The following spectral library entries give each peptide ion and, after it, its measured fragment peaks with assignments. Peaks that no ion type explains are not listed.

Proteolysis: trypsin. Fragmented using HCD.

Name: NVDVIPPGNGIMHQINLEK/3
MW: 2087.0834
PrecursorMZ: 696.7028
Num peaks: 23
185.165 6 VI-CO internal
186.124 27 a2
187.107 9 VD-CO internal
213.159 3 VI internal
214.118 16 b2
215.102 7 VD internal
312.119 2 b3-NH3
329.145 24 b3
400.219 4 a4
428.214 15 b4
503.282 4 y4
541.297 2 b5
725.877 12 y13(2+)
726.378 15 y13(2+) iso1
765.397 3 y14-H2O(2+)
765.893 8 y14-NH3(2+)
774.403 100 y14(2+)
830.945 5 y15(2+)
881.483 3 y7
1012.524 4 y8
1353.690 2 y12
1450.743 9 y13
1547.797 8 y14
Conf.: 99%